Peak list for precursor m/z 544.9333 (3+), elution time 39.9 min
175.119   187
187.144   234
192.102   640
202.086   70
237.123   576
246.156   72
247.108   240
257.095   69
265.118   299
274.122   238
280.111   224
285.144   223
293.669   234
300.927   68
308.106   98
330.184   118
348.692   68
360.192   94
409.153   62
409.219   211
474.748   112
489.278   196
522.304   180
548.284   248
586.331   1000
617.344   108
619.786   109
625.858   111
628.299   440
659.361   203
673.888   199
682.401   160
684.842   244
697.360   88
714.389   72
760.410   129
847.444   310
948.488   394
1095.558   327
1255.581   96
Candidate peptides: {"YTLC[Carbamidomethyl]FTSTHLYAR": "near certain"}
Elemental formula: C74H109N19O21S | Calculated mass: 1631.7766 Da | Error: +0.9 ppm | Matched intensity: 60% | Precursor neutral mass: 1631.778 Da
Annotation:
- y1, 175.119
- a2, 237.123
- y2, 246.156
- b2-H2O, 247.108
- b2, 265.118
- int LC[Carbamidomethyl], 274.122
- int C[Carbamidomethyl]F-CO, 280.111
- int C[Carbamidomethyl]F, 308.106
- y5²⁺, 330.184
- b3-H2O, 360.192
- int C[Carbamidomethyl]FT, 409.153
- y3, 409.219
- y8²⁺, 474.748
- y4, 522.304
- y9²⁺, 548.284
- y10-NH3²⁺, 619.786
- y10²⁺, 628.299
- y5, 659.361
- y11²⁺, 684.842
- y6, 760.410
- y7, 847.444
- y8, 948.488
- y9, 1095.558
- y10, 1255.581

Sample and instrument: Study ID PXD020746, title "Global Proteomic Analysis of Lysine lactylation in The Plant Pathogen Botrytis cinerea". Mycelia grown in YEPD, lysed in urea buffer, TCA/acetone precipitated, trypsin digested, high-pH reverse-phase fractionated, anti-lactyllysine immunoaffinity enriched; nanoLC C18 reversed-phase, Q Exactive Orbitrap data-dependent MS/MS. Digestion: trypsin. Measured on Q Exactive HF (HCD).